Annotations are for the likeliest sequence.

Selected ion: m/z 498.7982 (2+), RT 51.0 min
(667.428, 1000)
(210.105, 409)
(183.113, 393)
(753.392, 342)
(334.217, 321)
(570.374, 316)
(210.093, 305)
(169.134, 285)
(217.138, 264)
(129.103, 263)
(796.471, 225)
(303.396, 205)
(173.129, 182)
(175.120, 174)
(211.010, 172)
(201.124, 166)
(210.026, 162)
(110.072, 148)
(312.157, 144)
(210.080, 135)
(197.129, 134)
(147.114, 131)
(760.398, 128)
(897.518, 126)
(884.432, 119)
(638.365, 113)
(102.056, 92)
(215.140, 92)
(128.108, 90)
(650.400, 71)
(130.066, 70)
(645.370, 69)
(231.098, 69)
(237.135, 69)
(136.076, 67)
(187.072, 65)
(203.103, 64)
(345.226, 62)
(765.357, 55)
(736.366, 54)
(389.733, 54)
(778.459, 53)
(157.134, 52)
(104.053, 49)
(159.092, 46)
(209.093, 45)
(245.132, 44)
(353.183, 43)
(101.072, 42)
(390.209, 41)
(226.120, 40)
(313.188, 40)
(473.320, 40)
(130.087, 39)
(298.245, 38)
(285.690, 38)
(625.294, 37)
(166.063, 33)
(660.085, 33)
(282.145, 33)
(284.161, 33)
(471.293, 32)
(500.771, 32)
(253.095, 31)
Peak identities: 102.056 -> imm E, 173.129 -> a2, 175.120 -> y1, 183.113 -> b2-H2O, 201.124 -> b2, 203.103 -> internal-TE-CO, 231.098 -> internal-TE, 285.690 -> y5++, 312.157 -> b3-H2O, 334.217 -> y6++, 345.226 -> y3, 389.733 -> y7-H2O++, 473.320 -> y4, 570.374 -> y5, 650.400 -> y6-NH3, 667.428 -> y6, 778.459 -> y7-H2O, 796.471 -> y7, 897.518 -> y8
Proposed sequence: VTEPPKGLR [0.99]
Elemental formula: C44H77N13O13
Precursor error: +5.5 ppm
Bonds covered: 7 of 8
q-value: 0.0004
Protein's organism: Drosophila melanogaster
Measured neutral mass: 995.582 Da
Stretches of unproven order: G7-L8

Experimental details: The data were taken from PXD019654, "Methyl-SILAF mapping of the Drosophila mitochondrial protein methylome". Origin (species): Drosophila melanogaster. The enzyme used for digestion was trypsin. Fragmentation | HCD.